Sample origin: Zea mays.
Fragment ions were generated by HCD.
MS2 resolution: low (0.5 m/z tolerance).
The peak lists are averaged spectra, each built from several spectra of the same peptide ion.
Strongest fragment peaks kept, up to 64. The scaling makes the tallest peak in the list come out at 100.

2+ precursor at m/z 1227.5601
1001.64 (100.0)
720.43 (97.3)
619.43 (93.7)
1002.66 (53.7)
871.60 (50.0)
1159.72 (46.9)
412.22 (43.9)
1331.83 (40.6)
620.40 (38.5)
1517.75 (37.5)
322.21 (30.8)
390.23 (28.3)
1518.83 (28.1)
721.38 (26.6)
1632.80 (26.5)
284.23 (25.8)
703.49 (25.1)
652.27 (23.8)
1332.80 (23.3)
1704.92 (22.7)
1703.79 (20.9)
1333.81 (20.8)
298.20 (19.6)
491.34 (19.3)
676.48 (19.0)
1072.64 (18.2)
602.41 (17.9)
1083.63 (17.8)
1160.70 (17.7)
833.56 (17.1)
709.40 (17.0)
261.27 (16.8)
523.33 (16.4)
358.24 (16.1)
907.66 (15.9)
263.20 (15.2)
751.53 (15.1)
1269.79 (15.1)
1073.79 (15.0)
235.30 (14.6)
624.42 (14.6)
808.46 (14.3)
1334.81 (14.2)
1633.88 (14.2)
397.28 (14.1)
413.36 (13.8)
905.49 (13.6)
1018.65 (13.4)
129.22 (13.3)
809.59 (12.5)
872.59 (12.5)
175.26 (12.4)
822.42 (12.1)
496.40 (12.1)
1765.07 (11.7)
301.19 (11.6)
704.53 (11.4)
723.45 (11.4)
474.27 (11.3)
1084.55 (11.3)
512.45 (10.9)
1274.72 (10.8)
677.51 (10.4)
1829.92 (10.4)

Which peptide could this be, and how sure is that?
YVMEEVADGEGDSAPAITPAEFR
ID confidence: 99%

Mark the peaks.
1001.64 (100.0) [y9]
720.43 (97.3) [y6]
619.43 (93.7) [y5]
1002.66 (53.7) [y9+i]
871.60 (50.0) [unassigned]
1159.72 (46.9) [y11]
412.22 (43.9) [unassigned]
1331.83 (40.6) [y13]
620.40 (38.5) [y5+i]
1517.75 (37.5) [y15]
322.21 (30.8) [y2]
390.23 (28.3) [unassigned]
1518.83 (28.1) [y15+i]
721.38 (26.6) [y6+i]
1632.80 (26.5) [y16]
284.23 (25.8) [unassigned]
703.49 (25.1) [y6-NH3]
652.27 (23.8) [b5]
1332.80 (23.3) [y13+i]
1704.92 (22.7) [y17+i]
1703.79 (20.9) [y17]
1333.81 (20.8) [unassigned]
298.20 (19.6) [unassigned]
491.34 (19.3) [unassigned]
676.48 (19.0) [unassigned]
1072.64 (18.2) [y10]
602.41 (17.9) [y5-NH3]
1083.63 (17.8) [unassigned]
1160.70 (17.7) [y11+i]
833.56 (17.1) [y7]
709.40 (17.0) [unassigned]
261.27 (16.8) [unassigned]
523.33 (16.4) [b4]
358.24 (16.1) [unassigned]
907.66 (15.9) [unassigned]
263.20 (15.2) [b2]
751.53 (15.1) [b6]
1269.79 (15.1) [unassigned]
1073.79 (15.0) [y10+i]
235.30 (14.6) [a2]
624.42 (14.6) [unassigned]
808.46 (14.3) [unassigned]
1334.81 (14.2) [unassigned]
1633.88 (14.2) [y16+i]
397.28 (14.1) [unassigned]
413.36 (13.8) [unassigned]
905.49 (13.6) [unassigned]
1018.65 (13.4) [unassigned]
129.22 (13.3) [unassigned]
809.59 (12.5) [unassigned]
872.59 (12.5) [unassigned]
175.26 (12.4) [y1]
822.42 (12.1) [b7]
496.40 (12.1) [unassigned]
1765.07 (11.7) [unassigned]
301.19 (11.6) [unassigned]
704.53 (11.4) [y6-NH3+i]
723.45 (11.4) [a6]
474.27 (11.3) [unassigned]
1084.55 (11.3) [unassigned]
512.45 (10.9) [unassigned]
1274.72 (10.8) [y12]
677.51 (10.4) [unassigned]
1829.92 (10.4) [unassigned]